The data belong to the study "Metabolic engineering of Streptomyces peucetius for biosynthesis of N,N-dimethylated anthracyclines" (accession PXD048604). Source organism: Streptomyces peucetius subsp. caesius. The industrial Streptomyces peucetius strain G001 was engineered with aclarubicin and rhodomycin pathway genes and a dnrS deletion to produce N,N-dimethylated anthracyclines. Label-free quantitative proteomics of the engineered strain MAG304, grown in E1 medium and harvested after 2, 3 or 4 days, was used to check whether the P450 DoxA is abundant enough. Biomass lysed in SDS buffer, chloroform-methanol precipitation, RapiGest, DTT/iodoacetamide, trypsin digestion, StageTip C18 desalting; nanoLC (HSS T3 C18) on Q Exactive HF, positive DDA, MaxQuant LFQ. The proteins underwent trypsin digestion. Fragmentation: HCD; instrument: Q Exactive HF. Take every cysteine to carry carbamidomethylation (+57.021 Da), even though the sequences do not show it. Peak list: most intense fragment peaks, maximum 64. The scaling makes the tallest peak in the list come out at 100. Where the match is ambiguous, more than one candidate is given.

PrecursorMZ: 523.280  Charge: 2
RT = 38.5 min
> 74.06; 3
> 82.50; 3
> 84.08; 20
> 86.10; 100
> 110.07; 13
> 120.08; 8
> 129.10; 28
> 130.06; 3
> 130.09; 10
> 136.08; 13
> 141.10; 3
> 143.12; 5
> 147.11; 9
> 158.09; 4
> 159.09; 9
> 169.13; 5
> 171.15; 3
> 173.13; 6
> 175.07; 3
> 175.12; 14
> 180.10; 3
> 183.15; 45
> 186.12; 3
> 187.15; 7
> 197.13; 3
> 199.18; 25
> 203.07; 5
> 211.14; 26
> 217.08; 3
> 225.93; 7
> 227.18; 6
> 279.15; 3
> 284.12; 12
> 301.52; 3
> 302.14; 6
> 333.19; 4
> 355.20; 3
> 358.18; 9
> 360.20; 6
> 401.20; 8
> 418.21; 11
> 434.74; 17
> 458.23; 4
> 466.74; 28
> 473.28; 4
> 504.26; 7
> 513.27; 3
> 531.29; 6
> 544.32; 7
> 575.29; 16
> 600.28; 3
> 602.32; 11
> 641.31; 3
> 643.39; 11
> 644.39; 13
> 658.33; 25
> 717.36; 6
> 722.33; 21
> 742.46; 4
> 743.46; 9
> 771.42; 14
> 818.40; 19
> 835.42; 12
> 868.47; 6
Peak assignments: 147.11: y1 | 333.19: y2 | 504.26: y4 | 575.29: y5 | 722.33: y6 | 835.42: y7 | 418.21: y7 2+ | 466.74: y8 2+ | 211.14: b2 | 129.10: y1-H2O | 130.09: y1-NH3 | 658.33: y6-CH4SO | 818.40: y7-NH3 | 868.47: y8-CH4SO | 434.74: y8-CH4SO 2+ | 458.23: y8-NH3 2+ | 183.15: a2 | 358.18: int. PLM(+15.99) | 600.28: int. PLM(+15.99)AGN | 84.08: imm. K-NH3 | 86.10: imm. L/I | 159.09: imm. W
Candidates:
1) IPLM(+15.99)AGNWK [high, 99%]
Mods: oxidation on M4
Elemental formula: C48H76N12O12S
Matched intensity: 60%
Backbone bonds with an ion: 7 of 8
Neutral mass: 1044.545 Da